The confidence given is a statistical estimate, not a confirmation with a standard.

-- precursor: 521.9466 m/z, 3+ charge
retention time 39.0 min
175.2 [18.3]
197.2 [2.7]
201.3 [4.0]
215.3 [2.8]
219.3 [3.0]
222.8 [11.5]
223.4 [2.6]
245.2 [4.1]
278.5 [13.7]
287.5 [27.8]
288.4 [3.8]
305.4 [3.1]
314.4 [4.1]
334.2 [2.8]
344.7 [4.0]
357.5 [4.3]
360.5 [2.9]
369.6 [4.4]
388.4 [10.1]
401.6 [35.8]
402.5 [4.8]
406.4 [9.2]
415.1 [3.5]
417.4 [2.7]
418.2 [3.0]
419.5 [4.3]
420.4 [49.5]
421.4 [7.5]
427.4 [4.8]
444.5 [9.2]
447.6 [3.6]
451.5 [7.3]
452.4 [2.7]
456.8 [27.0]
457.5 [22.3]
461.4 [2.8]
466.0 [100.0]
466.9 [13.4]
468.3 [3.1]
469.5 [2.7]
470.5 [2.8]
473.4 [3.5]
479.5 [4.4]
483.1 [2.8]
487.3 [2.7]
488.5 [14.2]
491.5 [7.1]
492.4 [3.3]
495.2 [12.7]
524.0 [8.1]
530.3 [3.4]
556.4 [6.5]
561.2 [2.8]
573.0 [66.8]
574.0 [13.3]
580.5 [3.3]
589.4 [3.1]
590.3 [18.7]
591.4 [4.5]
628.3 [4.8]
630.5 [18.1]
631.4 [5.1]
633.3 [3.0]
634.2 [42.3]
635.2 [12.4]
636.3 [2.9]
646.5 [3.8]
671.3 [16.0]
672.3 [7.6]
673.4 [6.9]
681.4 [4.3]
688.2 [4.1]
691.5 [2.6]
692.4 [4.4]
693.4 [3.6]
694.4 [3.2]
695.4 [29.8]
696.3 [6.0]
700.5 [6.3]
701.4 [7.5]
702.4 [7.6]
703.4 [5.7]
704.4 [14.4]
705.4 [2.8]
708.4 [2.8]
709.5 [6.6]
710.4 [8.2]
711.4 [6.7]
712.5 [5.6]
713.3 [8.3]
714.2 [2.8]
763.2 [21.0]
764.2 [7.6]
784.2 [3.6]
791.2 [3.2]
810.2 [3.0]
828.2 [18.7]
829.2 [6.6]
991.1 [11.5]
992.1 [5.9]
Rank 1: [iTRAQ8plex]-DVDELDEIRR
Match probability: 0.99
Molecular formula: C58[13C]7H110N19[15N]O24
Theoretical neutral mass: 1562.8207 Da
Precursor mass error: -1.7 ppm
Backbone bonds with an ion: 6 of 9
Protein match: WW domain binding protein 5 (Predicted), isoform CRA_a (Tceal9, A0A8I5ZNB4)
Observed mass: 1562.818 Da
Order not fixed by the main ion series: V2-D3, D6-E7, I8-R9
Peak annotations: 175.2 y1; 222.8 y3^2; 401.6 y6^2; 420.4 b1; 421.4 b1 iso1; 456.8 y7-H2O^2; 466.0 y7^2; 573.0 y9^2 or y4; 634.2 b3; 635.2 b3 iso1; 671.3 y5-NH3; 672.3 y5-NH3 iso1; 688.2 y5; 695.4 b9^2; 763.2 b4; 764.2 b4 iso1

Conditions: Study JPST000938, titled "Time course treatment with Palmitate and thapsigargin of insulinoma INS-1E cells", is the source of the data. Species of origin: Rattus rattus. Sample details: material: INS-1E insulinoma cells; strain: INS-1E. Proteins were proteolysed with trypsin. Which instrument and fragmentation? LTQ Orbitrap Velos and CID. Low-resolution MS/MS; allow 0.5 m/z on fragment masses.